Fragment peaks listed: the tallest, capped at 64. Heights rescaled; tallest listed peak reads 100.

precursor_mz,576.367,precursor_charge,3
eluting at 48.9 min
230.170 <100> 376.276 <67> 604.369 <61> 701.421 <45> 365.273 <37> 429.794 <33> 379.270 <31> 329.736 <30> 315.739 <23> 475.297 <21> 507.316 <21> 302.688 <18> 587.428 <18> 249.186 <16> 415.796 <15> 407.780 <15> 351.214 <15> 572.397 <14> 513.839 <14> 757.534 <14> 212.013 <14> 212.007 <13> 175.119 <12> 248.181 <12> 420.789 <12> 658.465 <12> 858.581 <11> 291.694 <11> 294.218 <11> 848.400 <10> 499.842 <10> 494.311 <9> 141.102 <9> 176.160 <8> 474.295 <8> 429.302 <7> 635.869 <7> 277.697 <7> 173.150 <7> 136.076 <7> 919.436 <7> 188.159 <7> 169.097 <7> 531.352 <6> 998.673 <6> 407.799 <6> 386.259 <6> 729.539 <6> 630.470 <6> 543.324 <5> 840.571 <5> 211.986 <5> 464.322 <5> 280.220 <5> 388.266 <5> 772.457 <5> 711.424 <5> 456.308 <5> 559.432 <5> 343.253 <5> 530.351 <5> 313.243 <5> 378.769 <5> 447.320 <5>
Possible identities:
  [+229.1629]-K[+229.1629]AVTPAPPMK[+229.1629] | near certain
PTMs: a TMT 6/10/11-plex tag on the N-terminus, a TMT 6/10/11-plex tag on K1 and a TMT 6/10/11-plex tag on K10; Calculated mass: 1726.0784 Da; Share of listed intensity explained: 59%; Cleavages seen: 9 of 9; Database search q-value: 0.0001; Neutral mass: 1726.079 Da; Order not shown by the fragments: none
Assigned peaks:
y1	376.276
y2	507.316
y3	604.369
y3^2	302.688
y4	701.421
y4^2	351.214
y5	772.457
b1	587.428
b1^2	294.218
b2	658.465
b2^2	329.736
b3	757.534
b3^2	379.270
b4	858.581
b4^2	429.794
b6^2	513.839
b4-18	840.571
b4-18^2	420.789
a1	559.432
a2	630.470
a3	729.539
PA-28 internal	141.102
PA internal	169.097
intact tag	230.170

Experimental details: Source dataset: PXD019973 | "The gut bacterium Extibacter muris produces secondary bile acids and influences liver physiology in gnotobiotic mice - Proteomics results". Organism: Mus musculus. Experimental condition: material: liver. Digestion enzyme: trypsin. Instrument | Q Exactive HF.